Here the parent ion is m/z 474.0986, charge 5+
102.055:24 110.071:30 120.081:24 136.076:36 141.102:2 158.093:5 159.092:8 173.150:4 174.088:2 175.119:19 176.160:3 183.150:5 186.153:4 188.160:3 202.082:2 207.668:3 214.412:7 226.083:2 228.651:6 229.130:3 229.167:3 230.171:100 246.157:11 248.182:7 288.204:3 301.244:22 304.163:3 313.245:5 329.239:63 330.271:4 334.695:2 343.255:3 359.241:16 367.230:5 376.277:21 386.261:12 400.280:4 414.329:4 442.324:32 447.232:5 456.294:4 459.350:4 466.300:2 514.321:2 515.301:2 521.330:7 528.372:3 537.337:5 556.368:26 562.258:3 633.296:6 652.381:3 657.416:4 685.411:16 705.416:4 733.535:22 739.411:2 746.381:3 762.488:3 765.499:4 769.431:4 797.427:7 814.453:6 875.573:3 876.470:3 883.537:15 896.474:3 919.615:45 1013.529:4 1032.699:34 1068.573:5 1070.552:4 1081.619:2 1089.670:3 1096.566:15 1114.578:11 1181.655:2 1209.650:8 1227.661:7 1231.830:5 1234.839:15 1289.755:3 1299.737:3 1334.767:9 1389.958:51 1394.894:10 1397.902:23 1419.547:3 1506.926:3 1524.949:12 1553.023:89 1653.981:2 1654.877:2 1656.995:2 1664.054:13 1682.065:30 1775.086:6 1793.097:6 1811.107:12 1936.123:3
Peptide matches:
- (+229.16)-VINEEYK(+229.16)IWK(+229.16)K(+229.16) [0.99]
Modifications: a TMT 6/10/11-plex tag on the N-terminus, a TMT 6/10/11-plex tag on K7, a TMT 6/10/11-plex tag on K10 and a TMT 6/10/11-plex tag on K11
Chemical formula: C101[13C]16H188N20[15N]4O26
Monoisotopic mass: 2365.4545 Da
Bonds covered: 10 of 10
Neutral mass: 2365.457 Da
Residues whose order the peaks leave open: none
Annotated peaks: y(1)+ +K(+229.16) = 376.277, y(2)+ +K(+229.16) = 733.535, y(3)+ +W = 919.615, y(4)+ +I = 1032.699, y(5)+ +K(+229.16) = 1389.958, y(6)+ +Y = 1553.023, y(7)+ +E = 1682.065, y(8)+ +E = 1811.107, b(1)+ +(+229.16)-V = 329.239, b(2)+ +I = 442.324, b(3)+ +N = 556.368, b(4)+ +E = 685.411, b(5)+ +E = 814.453, b(7)+ +YK(+229.16) = 1334.767, y(7)-H2O+ = 1664.054, y(8)-H2O+ = 1793.097, b(5)-NH3+ = 797.427, a(1)+ = 301.244, a(2)+ = 414.329, a(3)+ = 528.372, a(4)+ = 657.416, internal YK(+229.16) = 521.330, immonium E = 102.055, immonium Y = 136.076, immonium W = 159.092, tag ion = 230.171

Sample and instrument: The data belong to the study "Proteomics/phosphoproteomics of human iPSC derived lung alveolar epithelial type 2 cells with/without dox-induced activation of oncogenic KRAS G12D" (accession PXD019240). The origin of the sample is Homo sapiens. Sample conditions: strain: iPSC line with NKX2-1 GFP and SFTPC tdTomato reporters; material: iPSC-derived alveolar epithelial type 2 cells; genotype: doxycycline-inducible KRAS G12D in AAVS1; extract: whole proteome; tmt mix: doxycycline vs vehicle. Cleavage enzyme: trypsin. Instrument for these spectra: Q Exactive HF-X. Fragment m/z values are singly charged equivalents where a charge could be assigned, and as recorded otherwise.